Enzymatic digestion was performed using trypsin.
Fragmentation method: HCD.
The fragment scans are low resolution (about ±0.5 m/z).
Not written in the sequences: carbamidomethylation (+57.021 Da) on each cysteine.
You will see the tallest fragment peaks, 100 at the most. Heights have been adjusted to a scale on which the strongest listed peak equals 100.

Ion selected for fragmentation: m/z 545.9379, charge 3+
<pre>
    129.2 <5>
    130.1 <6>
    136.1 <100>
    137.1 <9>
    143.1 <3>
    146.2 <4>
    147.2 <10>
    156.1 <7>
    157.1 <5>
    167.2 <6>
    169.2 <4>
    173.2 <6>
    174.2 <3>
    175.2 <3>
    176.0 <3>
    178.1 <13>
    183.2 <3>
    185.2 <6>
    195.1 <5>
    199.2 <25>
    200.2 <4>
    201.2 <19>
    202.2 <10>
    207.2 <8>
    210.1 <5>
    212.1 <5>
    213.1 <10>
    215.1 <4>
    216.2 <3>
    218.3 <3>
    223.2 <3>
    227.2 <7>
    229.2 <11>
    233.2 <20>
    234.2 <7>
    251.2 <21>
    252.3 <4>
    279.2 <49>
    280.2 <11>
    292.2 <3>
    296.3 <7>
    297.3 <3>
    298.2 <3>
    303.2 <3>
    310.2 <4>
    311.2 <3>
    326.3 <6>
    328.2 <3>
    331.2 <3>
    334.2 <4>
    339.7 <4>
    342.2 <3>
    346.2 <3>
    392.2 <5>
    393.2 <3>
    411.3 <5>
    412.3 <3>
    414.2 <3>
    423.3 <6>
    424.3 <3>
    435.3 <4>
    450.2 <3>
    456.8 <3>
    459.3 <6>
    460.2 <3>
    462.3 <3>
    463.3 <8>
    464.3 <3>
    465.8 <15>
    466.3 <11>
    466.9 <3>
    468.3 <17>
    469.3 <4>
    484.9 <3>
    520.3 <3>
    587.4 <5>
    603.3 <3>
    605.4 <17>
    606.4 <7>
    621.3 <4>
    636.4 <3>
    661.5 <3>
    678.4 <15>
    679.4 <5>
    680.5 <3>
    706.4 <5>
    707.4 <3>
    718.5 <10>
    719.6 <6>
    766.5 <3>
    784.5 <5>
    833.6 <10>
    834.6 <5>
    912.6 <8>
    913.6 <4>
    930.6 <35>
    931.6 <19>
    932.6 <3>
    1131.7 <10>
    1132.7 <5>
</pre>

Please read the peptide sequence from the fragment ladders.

Given a precursor m/z of 545.9379 and a charge of 3+, the neutral mass equals 1634.792 Da.

Reading the y ions from the C-terminus, with water plus a proton (19.018) as the start:
y1 147.2: +128.2 = K/Q
y2 310.2: +163.0 = Y
y3 411.3: +101.1 = T
y4 468.3: +57.0 = G
y5 605.4: +137.1 = H
y6 718.5: +113.1 = L/I
y7 833.6: +115.1 = D
y8 930.6: +97.0 = P
y10 1131.7: +201.1 = perhaps N + S (order unknown)
Gap between the last y ion and the whole peptide (MH+): 504.1 = a gap, not read here

The b ladder begins at 1.007 (a proton) and is read from the N-terminus:
b2 279.2: +278.2 = perhaps D + Y, or F + M, or M + M(+15.99) (order unknown)
b3 392.2: +113.0 = L/I
b? 706.4: +314.2 = perhaps K/Q + W (order unknown)

Between the cleavages of b 392.2 and y 1131.7, by the precursor mass: 112.9 = L/I

Partial sequence: [278.2]LL[201.1]PDLHGTY(K/Q). L = Leu or Ile.

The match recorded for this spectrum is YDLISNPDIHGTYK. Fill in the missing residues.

- YD: calculated 278.090, observed 278.2
- SN: calculated 201.075, observed 201.1
Whole peptide: calculated 1634.794 Da, measured 1634.792.

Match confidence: 0.99
Peak identities: 129.2 is y1-H2O, 136.1 is immonium Y, 147.2 is y1, 251.2 is a2, 279.2 is b2, 310.2 is y2, 392.2 is b3, 411.3 is y3, 465.8 is y8^2, 468.3 is y4, 469.3 is y4+i, 587.4 is y5-H2O, 605.4 is y5, 606.4 is y5+i, 678.4 is a6, 706.4 is b6, 707.4 is b6+i, 718.5 is y6, 833.6 is y7, 834.6 is y7+i, 930.6 is y8, 931.6 is y8+i, 1131.7 is y10, 1132.7 is y10+i